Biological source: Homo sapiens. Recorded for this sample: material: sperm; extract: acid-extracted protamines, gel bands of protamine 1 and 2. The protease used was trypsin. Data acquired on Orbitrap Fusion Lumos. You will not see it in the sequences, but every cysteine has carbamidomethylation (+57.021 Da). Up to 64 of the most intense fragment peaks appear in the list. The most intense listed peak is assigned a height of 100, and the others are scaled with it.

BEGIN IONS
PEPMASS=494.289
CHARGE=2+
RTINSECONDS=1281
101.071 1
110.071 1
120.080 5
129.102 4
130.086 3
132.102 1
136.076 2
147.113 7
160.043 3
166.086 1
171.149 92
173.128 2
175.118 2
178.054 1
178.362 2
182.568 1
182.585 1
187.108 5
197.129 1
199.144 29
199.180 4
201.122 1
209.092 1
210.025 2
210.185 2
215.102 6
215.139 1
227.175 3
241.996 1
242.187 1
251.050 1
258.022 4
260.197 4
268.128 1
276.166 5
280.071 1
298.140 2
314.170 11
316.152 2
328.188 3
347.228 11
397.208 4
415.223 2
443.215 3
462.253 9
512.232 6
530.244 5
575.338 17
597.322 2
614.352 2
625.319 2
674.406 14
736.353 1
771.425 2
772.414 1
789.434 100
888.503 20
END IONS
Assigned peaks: {"129.10": "y(1)-18", "130.09": "y(1)-17", "147.11": "y(1)", "171.15": "a(2)", "173.13": "internal SI-28", "187.11": "internal VD-28", "199.14": "b(2)", "201.12": "internal SI", "215.10": "internal VD", "242.19": "y(2)-18", "260.20": "y(2)", "298.14": "internal LDS-18", "314.17": "b(3)", "316.15": "internal LDS", "328.19": "internal DVL", "347.23": "y(3)", "443.22": "internal DVLD", "462.25": "y(4)", "575.34": "y(5)", "674.41": "y(6)", "771.43": "y(7)-18", "772.41": "y(7)-17", "789.43": "y(7)", "888.50": "y(8)"}
ID: VVDVLDSIK (prob. 0.99)
Intensity explained: 83%; Bond coverage: 8 of 8; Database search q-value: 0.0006; From protein: Carbonic anhydrase 2 (CA2, P00918); Organism: Homo sapiens; Observed mass: 986.563 Da